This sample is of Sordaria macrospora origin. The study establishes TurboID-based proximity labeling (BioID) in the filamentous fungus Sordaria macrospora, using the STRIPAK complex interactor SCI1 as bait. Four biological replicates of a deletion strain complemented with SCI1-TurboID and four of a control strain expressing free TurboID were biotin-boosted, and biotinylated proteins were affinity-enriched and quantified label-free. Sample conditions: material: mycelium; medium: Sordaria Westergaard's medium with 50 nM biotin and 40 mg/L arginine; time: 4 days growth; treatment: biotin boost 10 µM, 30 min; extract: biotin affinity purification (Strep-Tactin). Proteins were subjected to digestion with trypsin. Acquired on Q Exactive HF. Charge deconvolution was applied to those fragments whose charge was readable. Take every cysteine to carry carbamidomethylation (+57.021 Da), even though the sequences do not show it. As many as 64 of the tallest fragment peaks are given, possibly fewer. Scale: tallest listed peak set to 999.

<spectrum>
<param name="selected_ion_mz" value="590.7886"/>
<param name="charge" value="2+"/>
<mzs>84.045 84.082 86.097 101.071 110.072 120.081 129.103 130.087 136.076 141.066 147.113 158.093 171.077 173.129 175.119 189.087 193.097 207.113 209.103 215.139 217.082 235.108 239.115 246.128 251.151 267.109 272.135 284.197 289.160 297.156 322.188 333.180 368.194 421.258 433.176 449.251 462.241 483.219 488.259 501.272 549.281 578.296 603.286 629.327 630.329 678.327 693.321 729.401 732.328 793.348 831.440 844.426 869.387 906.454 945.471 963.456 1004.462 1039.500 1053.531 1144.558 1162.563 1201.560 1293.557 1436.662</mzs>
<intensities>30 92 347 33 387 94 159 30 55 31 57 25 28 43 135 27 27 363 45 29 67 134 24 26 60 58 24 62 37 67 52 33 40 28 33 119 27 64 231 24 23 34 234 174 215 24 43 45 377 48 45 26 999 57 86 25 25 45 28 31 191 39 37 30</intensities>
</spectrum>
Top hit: [Formyl]-LGIHEDAQNR
Est. probability: 85%
Alternative assignments: other (15%)
Modified residues: formylation on the N-terminus | Chemical formula: C48H77N17O18 | Monoisotopic mass: 1179.5632 Da | Explained intensity: 54% | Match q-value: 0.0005 | Source protein: Histidine kinase/HSP90-like ATPase domain-containing protein (SMACR_04445, A0A8S8ZWW4) | Protein positions: 426-435 | Measured neutral mass: 1179.563 Da | Order not shown by the fragments: G2-I3, A7-Q8
Ions assigned: 175.119 -> y(1) +R | 289.160 -> y(2) +N | 488.259 -> y(4) +AQ | 603.286 -> y(5) +D | 732.328 -> y(6) +E | 869.387 -> y(7) +H | 1039.500 -> y(9) +GI | 449.251 -> b(4) | 578.296 -> b(5) +E | 693.321 -> b(6) +D | 158.093 -> y(1)-NH3 | 272.135 -> y(2)-NH3 | 284.197 -> a(3) | 421.258 -> a(4) | 239.115 -> int HE-CO | 251.151 -> int IH | 267.109 -> int HE | 84.045 -> immonium E-H2O | 86.097 -> immonium L/I | 101.071 -> immonium Q | 110.072 -> immonium H